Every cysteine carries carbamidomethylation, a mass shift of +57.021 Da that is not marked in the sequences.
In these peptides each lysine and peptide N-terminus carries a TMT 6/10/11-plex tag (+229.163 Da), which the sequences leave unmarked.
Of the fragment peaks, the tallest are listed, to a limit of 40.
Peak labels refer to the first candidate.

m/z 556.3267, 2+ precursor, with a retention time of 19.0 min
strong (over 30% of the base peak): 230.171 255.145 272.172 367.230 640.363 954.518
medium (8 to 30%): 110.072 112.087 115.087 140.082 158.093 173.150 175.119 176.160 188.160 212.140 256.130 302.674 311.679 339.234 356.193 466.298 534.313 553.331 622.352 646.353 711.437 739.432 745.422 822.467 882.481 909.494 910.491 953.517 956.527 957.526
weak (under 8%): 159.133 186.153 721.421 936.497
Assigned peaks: imm H at 110.072; imm R-NH3 at 112.087; y1-NH3+ at 158.093; y1+ at 175.119; cleaved tag at 230.171; y2-NH3+ at 255.145; y2+ at 272.172; b4-H2O++ at 311.679; a1+ at 339.234; y3-NH3+ at 356.193; b1+ at 367.230; b2+ at 466.298; b3+ at 553.331; b4-H2O+ at 622.352; b4+ at 640.363; y6+ at 646.353; a5+ at 711.437; b5-H2O+ at 721.421; b5+ at 739.432; y7+ at 745.422; b6-H2O+ at 822.467
Best hit: HVSSVTPR
How sure: confident
Modified residues: only the fixed ones | Calculated mass: 1110.6348 Da | Bond coverage: 7 of 7 | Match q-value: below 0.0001 | Taxon: Mus musculus | Observed mass: 1110.639 Da | Order not fixed by the main ion series: none

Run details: This one is from Mus musculus. Conditions of this sample: material: skeletal muscle. The proteins underwent trypsin digestion. Recorded on Q Exactive HF.